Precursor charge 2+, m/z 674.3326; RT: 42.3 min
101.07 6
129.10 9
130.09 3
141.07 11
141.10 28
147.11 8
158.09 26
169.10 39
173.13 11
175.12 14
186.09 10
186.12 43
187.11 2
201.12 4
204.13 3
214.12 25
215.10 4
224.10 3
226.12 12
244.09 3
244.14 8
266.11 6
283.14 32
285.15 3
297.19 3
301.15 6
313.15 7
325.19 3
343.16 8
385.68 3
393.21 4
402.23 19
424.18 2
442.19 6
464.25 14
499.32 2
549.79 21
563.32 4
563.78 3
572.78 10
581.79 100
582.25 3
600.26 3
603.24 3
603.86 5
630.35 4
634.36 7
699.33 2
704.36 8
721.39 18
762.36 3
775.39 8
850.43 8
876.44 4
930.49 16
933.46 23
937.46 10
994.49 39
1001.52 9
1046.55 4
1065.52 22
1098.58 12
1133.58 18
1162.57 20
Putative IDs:
1. NAPAGSESAVAM[+15.9949]VK, 99%
Chemical formula: C55H94N16O21S
Calculated mass: 1346.6500 Da
Error: +0.5 ppm
Share of listed intensity explained: 65%
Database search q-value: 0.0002
Annotated peaks: 147.11 (y(1)), 393.21 (y(3)), 464.25 (y(4)), 563.32 (y(5)), 634.36 (y(6)), 721.39 (y(7)), 850.43 (y(8)), 937.46 (y(9)), 994.49 (y(10)), 1065.52 (y(11)), 1162.57 (y(12)), 581.79 (y(12)²⁺), 186.09 (b(2)), 283.14 (b(3)), 129.10 (y(1)-H2O), 130.09 (y(1)-NH3), 499.32 (y(5)-CH4SO), 930.49 (y(10)-CH4SO), 1001.52 (y(11)-CH4SO), 1098.58 (y(12)-CH4SO), 549.79 (y(12)-CH4SO²⁺), 572.78 (y(12)-H2O²⁺), 266.11 (b(3)-NH3), 158.09 (a(2)), 141.10 (internal-AP-CO), 169.10 (internal-AP), 226.12 (internal-PAG), 313.15 (internal-PAGS), 442.19 (internal-PAGSE)

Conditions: Protein cleavage by trypsin. The mass spectrometer used for acquisition was Q Exactive HF.